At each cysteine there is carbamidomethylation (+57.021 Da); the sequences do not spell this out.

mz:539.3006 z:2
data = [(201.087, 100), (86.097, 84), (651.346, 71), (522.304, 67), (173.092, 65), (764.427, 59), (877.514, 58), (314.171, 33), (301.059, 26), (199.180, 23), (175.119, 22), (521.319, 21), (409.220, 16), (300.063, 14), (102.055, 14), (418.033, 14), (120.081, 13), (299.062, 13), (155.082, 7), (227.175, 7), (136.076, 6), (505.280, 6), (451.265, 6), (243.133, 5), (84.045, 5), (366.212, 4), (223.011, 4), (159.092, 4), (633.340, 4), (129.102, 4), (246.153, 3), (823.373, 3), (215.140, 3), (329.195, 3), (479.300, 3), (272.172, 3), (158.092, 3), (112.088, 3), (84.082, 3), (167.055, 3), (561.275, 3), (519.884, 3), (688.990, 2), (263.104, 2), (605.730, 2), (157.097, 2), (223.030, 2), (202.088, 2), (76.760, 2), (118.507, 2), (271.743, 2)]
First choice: AELLEAYLR
Assignment confidence: high, 99%
Could also be: none close
Mods: none | Theoretical neutral mass: 1076.5866 Da | Mass error: +0.0 ppm | Explained intensity: 78% | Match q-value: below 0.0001 | Source protein: Sjogrens syndrome scleroderma autoantigen 1 (NVIE_001550, A0A060HG48) | Organism: Nitrososphaera viennensis | Observed mass: 1076.587 Da | Stretches of unproven order: A1-E2, Y7-L8
Ions assigned: 201.087 = b2, 86.097 = Imm-L/I, 651.346 = y5, 522.304 = y4, 173.092 = a2, 764.427 = y6, 877.514 = y7, 314.171 = b3, 199.180 = LL-CO internal, 175.119 = y1, 102.055 = Imm-E, 227.175 = LL internal, 136.076 = Imm-Y, 505.280 = y4-NH3, 451.265 = y3, 243.133 = EL internal, 84.045 = Imm-E-H2O, 633.340 = y5-H2O, 215.140 = EL-CO internal, 158.092 = y1-NH3, 112.088 = Imm-R-NH3, 202.088 = b2 M+1

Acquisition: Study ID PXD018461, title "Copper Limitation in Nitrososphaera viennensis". The sample derives from Nitrososphaera viennensis EN76. The study examines how the soil ammonia-oxidizing archaeon Nitrososphaera viennensis responds to copper limitation induced by the chelator TETA. Transcriptomics compared copper-limited and copper-replete cultures. Proteomics covered only two copper-limited cultures harvested on day 13, with no control proteomes. The proteins had been digested by trypsin. Instrument: Q Exactive Plus. Processing: isotope clusters collapsed and converted to charge 1; other peaks left as measured.